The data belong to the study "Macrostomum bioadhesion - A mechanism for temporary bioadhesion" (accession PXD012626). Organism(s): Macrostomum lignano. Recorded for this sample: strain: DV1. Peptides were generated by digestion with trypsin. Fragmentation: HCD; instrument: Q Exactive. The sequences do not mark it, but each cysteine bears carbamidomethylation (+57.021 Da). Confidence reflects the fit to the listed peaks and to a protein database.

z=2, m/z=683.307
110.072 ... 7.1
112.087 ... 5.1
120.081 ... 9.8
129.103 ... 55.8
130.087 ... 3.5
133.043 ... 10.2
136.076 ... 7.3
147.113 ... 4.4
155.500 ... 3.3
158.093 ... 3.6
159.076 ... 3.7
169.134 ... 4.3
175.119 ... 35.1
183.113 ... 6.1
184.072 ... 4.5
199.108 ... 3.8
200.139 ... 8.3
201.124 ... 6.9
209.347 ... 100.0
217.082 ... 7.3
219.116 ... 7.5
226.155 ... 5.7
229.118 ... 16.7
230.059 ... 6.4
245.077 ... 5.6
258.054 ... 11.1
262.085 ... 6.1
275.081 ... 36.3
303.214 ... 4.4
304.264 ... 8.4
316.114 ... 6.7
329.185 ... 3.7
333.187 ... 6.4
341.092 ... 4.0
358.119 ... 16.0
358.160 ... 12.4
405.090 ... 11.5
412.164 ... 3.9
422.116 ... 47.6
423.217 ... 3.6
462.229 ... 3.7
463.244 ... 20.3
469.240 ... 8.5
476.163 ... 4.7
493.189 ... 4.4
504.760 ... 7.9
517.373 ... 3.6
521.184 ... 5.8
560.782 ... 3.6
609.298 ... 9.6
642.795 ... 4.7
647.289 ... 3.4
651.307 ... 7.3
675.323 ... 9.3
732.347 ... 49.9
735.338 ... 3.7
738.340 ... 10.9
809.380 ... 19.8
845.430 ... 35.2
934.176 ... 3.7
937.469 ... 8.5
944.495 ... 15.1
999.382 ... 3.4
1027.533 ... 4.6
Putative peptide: CNM[Oxidation]VLGPDCKR
Confidence: high, 99%
Mods: oxidation on M3 | Formula: C53H92N18O18S3 | Bonds covered: 8 of 10 | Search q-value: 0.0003 | Order taken from the database: C1-N2, P7-D8
Peak labels:
  175.119 y1 +R
  303.214 y2 +K
  463.244 y3 +C
  675.323 y5 +PD
  732.347 y6 +G
  845.430 y7 +L
  423.217 y7++
  944.495 y8 +V
  275.081 b2 +CN
  422.116 b3 +M[Oxidation]
  521.184 b4 +V
  158.093 y1-NH3
  358.160 y6-NH3++
  1027.533 y9-CH4SO
  258.054 b2-NH3
  358.119 b3-CH4SO
  405.090 b3-NH3
  133.043 a1
  493.189 a4
  651.307 p-CH4SO++
  262.085 NM[Oxidation] internal
  112.087 imm(R-NH3)